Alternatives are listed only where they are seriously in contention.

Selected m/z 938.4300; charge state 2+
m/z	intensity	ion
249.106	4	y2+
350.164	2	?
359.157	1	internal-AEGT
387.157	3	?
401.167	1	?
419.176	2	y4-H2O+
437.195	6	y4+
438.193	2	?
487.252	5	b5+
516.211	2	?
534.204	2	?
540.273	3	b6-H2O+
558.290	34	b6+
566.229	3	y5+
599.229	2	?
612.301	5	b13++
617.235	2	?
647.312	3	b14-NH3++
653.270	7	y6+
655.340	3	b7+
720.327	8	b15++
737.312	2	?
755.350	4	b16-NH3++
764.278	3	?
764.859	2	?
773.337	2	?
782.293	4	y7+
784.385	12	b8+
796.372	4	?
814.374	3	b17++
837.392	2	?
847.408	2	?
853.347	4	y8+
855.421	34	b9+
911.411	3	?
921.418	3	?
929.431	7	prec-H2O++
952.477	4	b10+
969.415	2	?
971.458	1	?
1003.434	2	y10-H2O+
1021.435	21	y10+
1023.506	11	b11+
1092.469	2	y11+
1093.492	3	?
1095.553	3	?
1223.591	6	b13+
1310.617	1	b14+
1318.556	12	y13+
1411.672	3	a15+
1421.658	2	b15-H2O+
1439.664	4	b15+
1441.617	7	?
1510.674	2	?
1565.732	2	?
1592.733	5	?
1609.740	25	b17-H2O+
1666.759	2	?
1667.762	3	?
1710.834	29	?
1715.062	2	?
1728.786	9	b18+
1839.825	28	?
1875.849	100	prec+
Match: KAEGTAPEAPAAESESTTE
Match probability: 0.99
Matched intensity: 74%
Cleavages seen: 13 of 18
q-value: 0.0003
Protein match: Large ribosomal subunit protein bL17 (rplQ, A5FN14)
Species: Flavobacterium johnsoniae
Measured neutral mass: 1874.845 Da
Order not shown by the fragments: K1-T5, S16-T17

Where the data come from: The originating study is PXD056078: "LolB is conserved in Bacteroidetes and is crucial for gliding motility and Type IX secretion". Organism of origin: Flavobacterium johnsoniae. Enzyme used for proteolysis: trypsin. MS used: timsTOF Pro.